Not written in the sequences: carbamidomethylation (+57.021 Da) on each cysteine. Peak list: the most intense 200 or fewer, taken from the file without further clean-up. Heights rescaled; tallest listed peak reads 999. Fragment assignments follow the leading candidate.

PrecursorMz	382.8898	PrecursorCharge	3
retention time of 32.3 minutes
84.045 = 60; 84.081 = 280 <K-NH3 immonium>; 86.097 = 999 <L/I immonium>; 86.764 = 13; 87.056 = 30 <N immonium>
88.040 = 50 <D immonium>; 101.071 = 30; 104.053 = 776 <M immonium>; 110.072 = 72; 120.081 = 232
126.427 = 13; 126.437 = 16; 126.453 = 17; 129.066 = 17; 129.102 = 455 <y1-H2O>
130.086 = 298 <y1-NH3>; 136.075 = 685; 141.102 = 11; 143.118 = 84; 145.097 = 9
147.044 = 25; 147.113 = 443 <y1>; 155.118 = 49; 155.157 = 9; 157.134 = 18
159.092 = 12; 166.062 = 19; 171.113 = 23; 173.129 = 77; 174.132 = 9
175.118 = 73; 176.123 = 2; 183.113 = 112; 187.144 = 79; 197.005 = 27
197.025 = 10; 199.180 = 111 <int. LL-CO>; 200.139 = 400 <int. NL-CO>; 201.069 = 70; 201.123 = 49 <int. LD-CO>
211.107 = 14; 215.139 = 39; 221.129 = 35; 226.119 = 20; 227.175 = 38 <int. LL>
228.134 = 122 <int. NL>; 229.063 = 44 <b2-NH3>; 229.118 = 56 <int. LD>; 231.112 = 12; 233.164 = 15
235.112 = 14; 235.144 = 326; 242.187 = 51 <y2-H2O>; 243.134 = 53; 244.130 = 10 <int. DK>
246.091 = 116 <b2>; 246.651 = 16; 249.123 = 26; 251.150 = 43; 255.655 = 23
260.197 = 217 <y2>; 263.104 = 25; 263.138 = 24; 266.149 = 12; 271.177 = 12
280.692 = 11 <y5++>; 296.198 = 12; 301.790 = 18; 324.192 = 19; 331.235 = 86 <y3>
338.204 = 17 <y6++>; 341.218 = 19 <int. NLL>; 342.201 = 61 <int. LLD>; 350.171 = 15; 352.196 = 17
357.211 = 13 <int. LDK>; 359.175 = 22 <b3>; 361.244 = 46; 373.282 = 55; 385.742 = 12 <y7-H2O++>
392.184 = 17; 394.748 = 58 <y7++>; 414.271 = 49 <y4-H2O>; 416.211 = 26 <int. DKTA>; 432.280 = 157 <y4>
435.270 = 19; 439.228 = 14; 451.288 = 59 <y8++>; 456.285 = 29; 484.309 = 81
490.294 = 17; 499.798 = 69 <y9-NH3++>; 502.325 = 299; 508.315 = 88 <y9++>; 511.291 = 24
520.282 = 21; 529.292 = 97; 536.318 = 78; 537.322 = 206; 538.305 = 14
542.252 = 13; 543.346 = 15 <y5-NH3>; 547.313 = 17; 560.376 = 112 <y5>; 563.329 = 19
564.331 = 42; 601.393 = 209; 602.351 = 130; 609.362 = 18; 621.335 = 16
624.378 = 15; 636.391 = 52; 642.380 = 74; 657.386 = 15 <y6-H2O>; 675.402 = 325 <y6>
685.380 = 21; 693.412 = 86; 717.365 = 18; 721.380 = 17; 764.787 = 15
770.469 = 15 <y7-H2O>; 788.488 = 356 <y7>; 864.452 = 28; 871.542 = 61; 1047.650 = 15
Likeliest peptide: MNLLDKTAIK (0.99)
Mass error: -0.2 ppm
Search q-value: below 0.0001
Protein: Eukaryotic translation initiation factor 3 subunit B (PRT1, A0A8S9A3D2)
Residues: 322-331
Precursor neutral mass: 1145.648 Da
Residues the ladder does not order: none
Probable second peptide in the scan: TLHSVTFTIK (3+), giving b2 at 215.139 | b3 at 352.196 | y3 at 361.244 | b4 at 439.228 | y5 at 609.362

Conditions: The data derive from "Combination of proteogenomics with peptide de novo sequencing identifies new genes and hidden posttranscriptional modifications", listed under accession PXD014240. The sample was obtained from Sordaria macrospora. Experimental condition: strain: R19027 (wild type); genotype: wild type; genome: PRJNA391581; material: mycelium; time: 7 days; medium: BMM liquid medium; method: trypsin digestion, pH 8. Protease used: trypsin.